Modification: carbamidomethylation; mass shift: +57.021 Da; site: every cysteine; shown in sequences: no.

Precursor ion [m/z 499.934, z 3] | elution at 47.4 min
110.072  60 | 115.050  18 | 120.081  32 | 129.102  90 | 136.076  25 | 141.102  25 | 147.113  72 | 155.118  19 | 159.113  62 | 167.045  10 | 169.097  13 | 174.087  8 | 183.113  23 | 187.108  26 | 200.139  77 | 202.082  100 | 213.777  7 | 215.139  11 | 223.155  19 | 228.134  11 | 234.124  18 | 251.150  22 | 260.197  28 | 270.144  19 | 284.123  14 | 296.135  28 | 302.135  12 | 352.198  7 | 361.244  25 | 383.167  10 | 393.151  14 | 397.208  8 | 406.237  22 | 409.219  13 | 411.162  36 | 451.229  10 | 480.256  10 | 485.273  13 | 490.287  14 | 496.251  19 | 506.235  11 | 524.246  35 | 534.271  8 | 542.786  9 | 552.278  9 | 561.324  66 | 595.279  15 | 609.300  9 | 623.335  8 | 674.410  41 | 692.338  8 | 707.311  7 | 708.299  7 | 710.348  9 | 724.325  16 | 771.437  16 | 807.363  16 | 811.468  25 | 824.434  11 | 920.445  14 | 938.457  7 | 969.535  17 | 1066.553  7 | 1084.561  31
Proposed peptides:
1) VSNIDGTHIAETLK, probability 0.99
Modified residues: none
Formula: C64H108N18O23
Share of listed intensity explained: 71%
Bond coverage: 10 of 13
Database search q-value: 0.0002
Source protein: Glucose-6-phosphate isomerase (PGI1, P12709)
Species: Saccharomyces cerevisiae
Observed mass: 1496.780 Da
Explained peaks: H immonium (110.072), y1-H2O (129.102), y1 (147.113), a2 (159.113), b2-H2O (169.097), internal SN-CO (174.087), b2 (187.108), internal NI-CO (200.139), internal SN (202.082), internal TL (215.139), internal HI-CO (223.155), internal NI (228.134), internal HI (251.150), y2 (260.197), b3-NH3 (284.123), internal GTH (296.135), internal AET (302.135), internal THI (352.198), y3 (361.244), b4-NH3 (397.208), y7(2+) (406.237), internal GTHI (409.219), internal DGTH (411.162), internal HIAE (451.229), y9(2+) (485.273), y4 (490.287), y10-NH3(2+) (534.271), y10(2+) (542.786), y5 (561.324), y6 (674.410), b8-NH3 (807.363), y7 (811.468), b9-NH3 (920.445), y9 (969.535), y10-H2O (1066.553), y10 (1084.561)

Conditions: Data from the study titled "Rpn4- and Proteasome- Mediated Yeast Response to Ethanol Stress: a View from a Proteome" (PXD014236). Sample source (organism): Saccharomyces cerevisiae. Sample conditions: medium: YPD. Proteins were subjected to digestion with trypsin. Measurements were performed with Q Exactive HF as the instrument.